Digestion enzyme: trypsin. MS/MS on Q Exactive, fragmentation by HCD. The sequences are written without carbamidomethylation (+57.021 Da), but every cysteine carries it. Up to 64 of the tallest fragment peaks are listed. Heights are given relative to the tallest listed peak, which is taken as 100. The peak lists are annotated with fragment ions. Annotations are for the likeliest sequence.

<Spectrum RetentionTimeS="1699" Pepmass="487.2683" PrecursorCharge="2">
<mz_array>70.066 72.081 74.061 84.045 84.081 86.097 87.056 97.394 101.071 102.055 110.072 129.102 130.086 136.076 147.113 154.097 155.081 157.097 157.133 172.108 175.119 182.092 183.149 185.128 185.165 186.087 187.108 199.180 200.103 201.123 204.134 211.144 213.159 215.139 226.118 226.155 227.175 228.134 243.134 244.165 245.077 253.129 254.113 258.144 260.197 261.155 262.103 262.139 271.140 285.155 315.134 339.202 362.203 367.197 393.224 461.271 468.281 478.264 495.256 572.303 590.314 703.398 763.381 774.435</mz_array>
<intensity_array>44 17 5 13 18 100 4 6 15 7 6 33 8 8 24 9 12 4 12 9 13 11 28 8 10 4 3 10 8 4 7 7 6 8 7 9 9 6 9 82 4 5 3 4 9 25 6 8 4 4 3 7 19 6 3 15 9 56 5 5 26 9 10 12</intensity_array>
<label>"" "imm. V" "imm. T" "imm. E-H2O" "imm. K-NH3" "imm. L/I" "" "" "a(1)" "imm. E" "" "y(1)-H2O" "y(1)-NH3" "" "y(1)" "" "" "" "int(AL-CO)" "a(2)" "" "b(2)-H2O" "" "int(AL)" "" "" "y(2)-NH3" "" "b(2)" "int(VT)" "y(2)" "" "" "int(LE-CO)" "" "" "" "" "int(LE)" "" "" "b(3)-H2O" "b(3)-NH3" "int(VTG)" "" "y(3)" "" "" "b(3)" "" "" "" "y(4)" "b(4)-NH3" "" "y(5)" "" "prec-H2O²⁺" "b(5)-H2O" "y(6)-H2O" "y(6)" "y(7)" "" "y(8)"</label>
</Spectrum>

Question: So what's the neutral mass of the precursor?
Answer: By the relation M = (m/z − 1.00728) × 2, M is 972.522 Da.

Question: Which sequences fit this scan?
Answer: QAALEVTGGK
Estimated confidence: 0.99
Other contenders: none close

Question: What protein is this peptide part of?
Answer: EF-hand domain-containing protein (PLOB_00009748, A0ABN8QTP5), residues 400 to 409.

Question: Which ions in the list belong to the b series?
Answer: b2 and b3.

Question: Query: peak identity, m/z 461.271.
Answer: m/z 461.271 is identified as y(5), representing the last 5 residues (VTGGK), charge 1+.

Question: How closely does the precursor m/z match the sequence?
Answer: The m/z calculates to 487.2693, so the error is -2.0 ppm.